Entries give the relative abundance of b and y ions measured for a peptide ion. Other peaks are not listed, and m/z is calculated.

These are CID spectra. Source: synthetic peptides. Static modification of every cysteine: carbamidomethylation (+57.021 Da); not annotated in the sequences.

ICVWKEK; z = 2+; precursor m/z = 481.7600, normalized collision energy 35
147.113 | 90 "y1+"
274.122 | 380 "b2+"
276.155 | 50 "y2+"
345.203 | 20 "y5++"
373.190 | 120 "b3+"
404.250 | 100 "y3+"
408.707 | 20 "b6++"
425.218 | 669 "y6++"
559.270 | 50 "b4+"
590.330 | 460 "y4+"
687.365 | 40 "b5+"
689.398 | 999 "y5+"
816.407 | 190 "b6+"
849.429 | 210 "y6+"

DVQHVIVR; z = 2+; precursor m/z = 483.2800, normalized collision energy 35
175.119 | 120 "y1+"
215.103 | 130 "b2+"
274.187 | 140 "y2+"
312.203 | 230 "y5++"
343.161 | 80 "b3+"
376.232 | 180 "y6++"
387.271 | 509 "y3+"
425.767 | 340 "y7++"
486.340 | 370 "y4+"
579.289 | 260 "b5+"
623.399 | 999 "y5+"
692.373 | 110 "b6+"
751.457 | 370 "y6+"
791.441 | 120 "b7+"

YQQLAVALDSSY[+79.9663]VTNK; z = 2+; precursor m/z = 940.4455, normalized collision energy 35
292.129 | 30 "b2+"
362.203 | 50 "y3+"
420.188 | 50 "b3+"
461.272 | 70 "y4+"
533.272 | 60 "b4+"
604.309 | 120 "b5+"
703.377 | 270 "b6+"
704.302 | 100 "y5+"
774.414 | 170 "b7+"
791.333 | 100 "y6+"
794.885 | 80 "y14++"
858.914 | 20 "y15++"
878.366 | 250 "y7+"
887.499 | 250 "b8+"
993.392 | 509 "y8+"
1002.525 | 90 "b9+"
1089.557 | 60 "b10+"
1106.477 | 430 "y9+"
1176.589 | 30 "b11+"
1177.514 | 999 "y10+"
1276.582 | 380 "y11+"
1347.619 | 260 "y12+"
1419.619 | 60 "b12+"
1460.703 | 100 "y13+"
1518.688 | 140 "b13+"
1588.762 | 10 "y14+"
1619.735 | 30 "b14+"
1733.778 | 30 "b15+"

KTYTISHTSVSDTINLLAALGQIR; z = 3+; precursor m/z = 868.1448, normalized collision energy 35
288.203 | 30 "y2+"
416.262 | 80 "y3+"
473.283 | 480 "y4+"
494.261 | 10 "b4+"
559.796 | 10 "b10++"
586.367 | 250 "y5+"
591.372 | 10 "y11++"
603.312 | 20 "b11++"
607.345 | 30 "b5+"
641.896 | 20 "y12++"
657.404 | 390 "y6+"
660.825 | 40 "b12++"
694.377 | 30 "b6+"
699.409 | 20 "y13++"
711.349 | 90 "b13++"
728.441 | 490 "y7+"
767.891 | 250 "b14++"
792.459 | 40 "y15++"
824.912 | 130 "b15++"
831.436 | 60 "b7+"
835.975 | 70 "y16++"
841.525 | 390 "y8+"
881.455 | 210 "b16++"
886.499 | 10 "y17++"
932.484 | 30 "b8+"
937.997 | 679 "b17++"
954.609 | 90 "y9+"
973.515 | 559 "b18++"
998.545 | 40 "y19++"
1009.034 | 549 "b19++"
1019.516 | 20 "b9+"
1055.087 | 20 "y20++"
1065.576 | 999 "b20++"
1068.652 | 200 "y10+"
1094.086 | 290 "b21++"
1105.611 | 20 "y21++"
1118.584 | 180 "b10+"
1158.116 | 190 "b22++"
1181.736 | 50 "y11+"
1187.142 | 20 "y22++"
1205.616 | 20 "b11+"
1214.658 | 170 "b23++"
1237.666 | 40 "y23++"
1282.784 | 20 "y12+"
1320.643 | 20 "b12+"
1484.843 | 10 "y14+"

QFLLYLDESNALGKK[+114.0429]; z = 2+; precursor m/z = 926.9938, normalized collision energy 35
261.156 | 70 "y1+"
276.134 | 30 "b2+"
389.218 | 420 "b3+"
446.272 | 809 "y3+"
502.302 | 100 "b4+"
538.273 | 10 "y9++"
559.356 | 350 "y4+"
594.815 | 20 "y10++"
630.393 | 260 "y5+"
665.366 | 130 "b5+"
676.346 | 210 "y11++"
744.436 | 250 "y6+"
778.450 | 120 "b6+"
789.430 | 150 "y13++"
796.920 | 40 "b14++"
831.468 | 450 "y7+"
862.965 | 80 "y14++"
893.477 | 150 "b7+"
960.511 | 480 "y8+"
1022.519 | 70 "b8+"
1075.538 | 949 "y9+"
1109.551 | 50 "b9+"
1188.622 | 999 "y10+"
1223.594 | 50 "b10+"
1294.631 | 150 "b11+"
1351.685 | 899 "y11+"
1407.715 | 200 "b12+"
1464.737 | 280 "b13+"
1577.853 | 100 "y13+"
1592.832 | 130 "b14+"

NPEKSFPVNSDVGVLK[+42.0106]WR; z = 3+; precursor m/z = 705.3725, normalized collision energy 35
212.103 | 20 "b2+"
235.124 | 30 "b4++"
266.156 | 20 "y3++"
322.698 | 60 "y4++"
341.146 | 70 "b3+"
352.174 | 10 "b6++"
361.198 | 290 "y2+"
372.232 | 40 "y5++"
400.701 | 90 "b7++"
400.742 | 40 "y6++"
450.235 | 100 "b8++"
469.241 | 90 "b4+"
507.790 | 60 "y8++"
531.304 | 559 "y3+"
550.772 | 60 "b10++"
551.306 | 90 "y9++"
556.273 | 60 "b5+"
608.328 | 490 "y10++"
644.388 | 859 "y4+"
657.820 | 719 "b12++"
686.331 | 559 "b13++"
735.865 | 440 "b14++"
743.456 | 260 "y5+"
779.922 | 70 "y13++"
792.407 | 440 "b15++"
800.478 | 999 "y6+"
823.438 | 70 "y14++"
877.460 | 509 "b16++"
887.486 | 120 "y15++"
899.546 | 350 "y7+"
952.007 | 60 "y16++"
970.499 | 230 "b17++"
1000.534 | 60 "y17++"
1013.505 | 60 "b9+"
1014.573 | 110 "y8+"
1100.537 | 30 "b10+"
1101.605 | 70 "y9+"
1215.648 | 70 "y10+"
1314.716 | 50 "y11+"
1371.654 | 10 "b13+"
1470.722 | 10 "b14+"

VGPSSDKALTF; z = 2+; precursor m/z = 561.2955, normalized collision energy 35
166.086 | 30 "y1+"
267.134 | 150 "y2+"
341.182 | 20 "b4+"
428.214 | 40 "b5+"
451.255 | 10 "y4+"
478.756 | 280 "b10++"
483.251 | 999 "y9++"
511.761 | 110 "y10++"
543.241 | 150 "b6+"
579.350 | 20 "y5+"
671.336 | 20 "b7+"
694.377 | 50 "y6+"
742.373 | 40 "b8+"
781.409 | 70 "y7+"
855.457 | 360 "b9+"
868.441 | 20 "y8+"
956.505 | 140 "b10+"
965.494 | 20 "y9+"
1022.515 | 20 "y10+"

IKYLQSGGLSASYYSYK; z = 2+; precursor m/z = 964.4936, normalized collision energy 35
310.176 | 30 "y2+"
397.208 | 130 "y3+"
405.250 | 190 "b3+"
518.334 | 100 "b4+"
524.295 | 10 "b10++"
559.814 | 10 "b11++"
560.271 | 180 "y4+"
603.330 | 30 "b12++"
646.392 | 130 "b5+"
705.830 | 60 "y13++"
723.335 | 170 "y5+"
733.424 | 110 "b6+"
762.372 | 20 "y14++"
790.446 | 70 "b7+"
810.367 | 290 "y6+"
843.904 | 60 "y15++"
847.467 | 90 "b8+"
881.404 | 230 "y7+"
891.441 | 30 "b16++"
907.952 | 340 "y16++"
968.436 | 80 "y8+"
1047.583 | 90 "b10+"
1081.520 | 140 "y9+"
1118.620 | 150 "b11+"
1138.542 | 260 "y10+"
1195.563 | 559 "y11+"
1205.652 | 70 "b12+"
1282.595 | 999 "y12+"
1368.716 | 130 "b13+"
1410.654 | 390 "y13+"
1523.738 | 320 "y14+"
1531.779 | 160 "b14+"
1618.811 | 80 "b15+"
1686.801 | 370 "y15+"
1781.875 | 50 "b16+"

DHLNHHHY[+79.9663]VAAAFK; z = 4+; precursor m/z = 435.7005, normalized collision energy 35
147.113 | 130 "y1+"
183.592 | 20 "b3++"
218.631 | 60 "y4++"
240.614 | 20 "b4++"
252.117 | 20 "b6+++"
253.093 | 260 "b2+"
254.150 | 130 "y5++"
294.181 | 280 "y2+"
297.804 | 60 "b7+++"
303.684 | 50 "y6++"
309.143 | 100 "b5++"
329.488 | 20 "y8+++"
365.218 | 420 "y3+"
366.177 | 140 "b3+"
375.174 | 200 "y9+++"
377.673 | 70 "b6++"
378.814 | 470 "b8+++"
411.836 | 969 "b9+++"
420.861 | 210 "y10+++"
425.199 | 70 "y7++"
436.255 | 10 "y4+"
446.202 | 200 "b7++"
458.875 | 130 "y11+++"
480.220 | 70 "b4+"
482.874 | 150 "b12+++"
493.728 | 280 "y8++"
496.570 | 500 "y12+++"
507.293 | 999 "y5+"
531.896 | 30 "b13+++"
542.256 | 70 "y13+++"
562.258 | 500 "y9++"
567.717 | 779 "b8++"
606.361 | 140 "y6+"
617.279 | 599 "b5+"
630.787 | 30 "y10++"
652.770 | 310 "b10++"
687.809 | 10 "y11++"
688.288 | 350 "b11++"
723.807 | 280 "b12++"
754.338 | 40 "b6+"
849.391 | 50 "y7+"

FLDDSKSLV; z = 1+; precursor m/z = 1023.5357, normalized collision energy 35
318.202 | 20 "y3+"
376.187 | 20 "b3+"
446.297 | 60 "y4+"
491.214 | 60 "b4+"
533.329 | 120 "y5+"
578.246 | 150 "b5+"
648.356 | 70 "y6+"
706.341 | 250 "b6+"
763.383 | 90 "y7+"
793.373 | 370 "b7+"
876.467 | 10 "y8+"
906.457 | 999 "b8+"

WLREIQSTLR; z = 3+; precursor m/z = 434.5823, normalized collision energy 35
175.119 | 50 "y1+"
238.645 | 10 "y4++"
288.203 | 50 "y2+"
300.171 | 50 "b2+"
302.674 | 70 "y5++"
349.703 | 50 "b5++"
359.216 | 20 "y6++"
389.251 | 110 "y3+"
413.732 | 190 "b6++"
423.738 | 999 "y7++"
456.272 | 20 "b3+"
457.248 | 30 "b7++"
476.283 | 579 "y4+"
501.788 | 420 "y8++"
558.330 | 350 "y9++"
564.314 | 40 "b9++"
585.314 | 110 "b4+"
604.341 | 190 "y5+"
698.398 | 60 "b5+"
826.457 | 10 "b6+"